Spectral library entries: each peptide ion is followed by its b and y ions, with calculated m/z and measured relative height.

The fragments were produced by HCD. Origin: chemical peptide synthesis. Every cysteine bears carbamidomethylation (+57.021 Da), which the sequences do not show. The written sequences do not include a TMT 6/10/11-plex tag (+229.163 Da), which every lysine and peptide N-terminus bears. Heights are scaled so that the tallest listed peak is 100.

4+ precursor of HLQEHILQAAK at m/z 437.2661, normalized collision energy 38
(224.160, 2) "y2²⁺"
(292.163, 1) "b5³⁺"
(304.690, 6) "b3²⁺"
(367.229, 15) "b1"
(369.211, 12) "b4²⁺"
(376.276, 54) "y1"
(437.740, 100) "b5²⁺"
(447.313, 41) "y2"
(494.282, 20) "b6²⁺"
(518.350, 25) "y3"
(550.824, 5) "b7²⁺"
(608.372, 15) "b3"
(614.854, 2) "b8²⁺"
(646.409, 5) "y4"
(737.414, 36) "b4"
(874.473, 8) "b5"

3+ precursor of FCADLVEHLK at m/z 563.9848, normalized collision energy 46
(313.713, 6) "y3²⁺"
(376.276, 45) "y1"
(377.239, 11) "b1"
(378.234, 3) "y4²⁺"
(489.360, 42) "y2"
(537.269, 17) "b2"
(608.306, 9) "b3"
(626.419, 9) "y3"
(723.333, 100) "b4"
(755.461, 4) "y4"
(836.417, 18) "b5"
(854.530, 1) "y5"
(935.486, 5) "b6"
(1064.528, 2) "b7"

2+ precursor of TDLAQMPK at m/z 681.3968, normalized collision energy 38
(331.218, 11) "b1"
(376.276, 19) "y1"
(446.245, 70) "b2"
(473.328, 100) "y2"
(559.329, 24) "b3"
(604.369, 17) "y3"
(630.366, 27) "b4"
(732.428, 7) "y4"
(758.425, 44) "b5"
(803.465, 8) "y5"
(889.465, 18) "b6"
(916.549, 8) "y6"
(986.518, 2) "b7"
(1031.576, 2) "y7"

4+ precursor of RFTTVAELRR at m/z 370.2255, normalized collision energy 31
(175.119, 16) "y1"
(193.639, 4) "b1²⁺"
(222.656, 100) "y3²⁺"
(317.697, 1) "b3²⁺"
(322.696, 8) "y5²⁺"
(331.220, 1) "y2"
(368.221, 11) "b4²⁺"
(372.230, 13) "y6²⁺"
(417.755, 15) "b5²⁺"
(422.754, 15) "y7²⁺"
(435.261, 6) "b9³⁺"
(453.274, 22) "b6²⁺"
(473.277, 7) "y8²⁺"
(517.795, 41) "b7²⁺"
(546.812, 3) "y9²⁺"
(573.347, 1) "y4"
(574.337, 1) "b8²⁺"
(644.384, 1) "y5"
(905.541, 2) "b6"

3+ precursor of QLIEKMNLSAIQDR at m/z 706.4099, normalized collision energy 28
(175.119, 100) "y1"
(358.229, 40) "b1"
(535.852, 20) "b5²⁺"
(601.373, 40) "b6²⁺"
(658.394, 40) "b7²⁺"
(689.358, 20) "y6"
(702.895, 40) "y10²⁺"
(713.440, 20) "b4"
(714.936, 40) "b8²⁺"
(758.452, 20) "b9²⁺"
(793.971, 60) "b10²⁺"
(823.958, 20) "y12²⁺"
(880.501, 40) "y13²⁺"
(972.055, 80) "b13²⁺"

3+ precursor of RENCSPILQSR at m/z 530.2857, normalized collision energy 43
(175.119, 60) "y1"
(193.639, 15) "b1²⁺"
(252.150, 2) "y4²⁺"
(258.161, 12) "b2²⁺"
(262.151, 16) "y2"
(315.182, 24) "b3²⁺"
(357.219, 11) "y6²⁺"
(386.271, 4) "b1"
(390.210, 28) "y3"
(395.197, 19) "b4²⁺"
(438.713, 60) "b5²⁺"
(487.240, 31) "b6²⁺"
(503.294, 77) "y4"
(515.314, 5) "b2"
(543.782, 70) "b7²⁺"
(600.324, 23) "b8²⁺"
(616.378, 40) "y5"
(629.357, 9) "b3"
(664.353, 9) "b9²⁺"
(707.869, 7) "b10²⁺"
(713.430, 100) "y6"
(789.388, 3) "b4"
(800.462, 17) "y7"
(876.419, 6) "b5"
(960.493, 4) "y8"
(1074.536, 4) "y9"
(1086.556, 4) "b7"
(1199.640, 3) "b8"
(1203.579, 3) "y10"

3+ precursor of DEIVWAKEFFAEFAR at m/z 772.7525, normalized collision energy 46
(175.119, 55) "y1"
(246.156, 8) "y2"
(345.197, 58) "b1"
(393.224, 20) "y3"
(474.240, 100) "b2"
(522.267, 4) "y4"
(587.324, 45) "b3"
(593.304, 4) "y5"
(650.887, 4) "b7²⁺"
(686.392, 29) "b4"
(715.408, 7) "b8²⁺"
(740.373, 4) "y6"
(788.942, 3) "b9²⁺"
(872.472, 7) "b5"
(887.441, 5) "y7"
(943.509, 4) "b6"
(1016.484, 2) "y8"

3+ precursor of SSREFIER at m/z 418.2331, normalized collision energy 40
(175.119, 100) "y1"
(280.671, 15) "b3²⁺"
(304.162, 16) "y2"
(317.202, 19) "b1"
(345.193, 18) "b4²⁺"
(404.234, 11) "b2"
(417.246, 21) "y3"
(418.727, 10) "b5²⁺"
(468.749, 3) "y7²⁺"
(475.269, 4) "b6²⁺"
(539.790, 4) "b7²⁺"
(564.314, 20) "y4"
(693.357, 15) "y5"

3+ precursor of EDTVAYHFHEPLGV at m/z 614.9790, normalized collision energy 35
(118.086, 17) "y1"
(175.108, 23) "y2"
(288.192, 6) "y3"
(359.213, 5) "b1"
(385.245, 20) "y4"
(474.240, 21) "b2"
(523.261, 50) "b7²⁺"
(575.287, 40) "b3"
(596.795, 42) "b8²⁺"
(665.325, 59) "b9²⁺"
(674.356, 30) "b4"
(729.846, 100) "b10²⁺"
(745.393, 41) "b5"
(778.373, 16) "b11²⁺"
(834.915, 2) "b12²⁺"
(863.425, 3) "b13²⁺"
(908.456, 37) "b6"
(935.473, 3) "y8"
(1045.515, 15) "b7"
(1192.584, 8) "b8"

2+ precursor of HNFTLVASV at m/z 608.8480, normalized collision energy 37
(118.086, 13) "y1"
(205.118, 50) "y2"
(276.155, 7) "y3"
(365.198, 100) "b4²⁺"
(367.229, 24) "b1"
(421.740, 41) "b5²⁺"
(471.274, 4) "b6²⁺"
(481.272, 28) "b2"
(488.308, 7) "y5"
(628.340, 22) "b3"
(729.388, 78) "b4"
(842.472, 70) "b5"
(941.541, 17) "b6"
(1012.578, 7) "b7"

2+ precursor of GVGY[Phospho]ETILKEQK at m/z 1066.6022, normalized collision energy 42
(287.192, 100) "b1"
(376.276, 58) "y1"
(386.260, 64) "b2"
(443.282, 38) "b3"
(504.334, 50) "y2"
(633.377, 42) "y3"
(686.311, 20) "b4"
(750.417, 7) "b9²⁺"
(815.354, 24) "b5"
(916.401, 16) "b6"
(990.635, 39) "y4"
(1029.486, 20) "b7"
(1103.719, 28) "y5"
(1142.570, 14) "b8"
(1317.851, 10) "y7"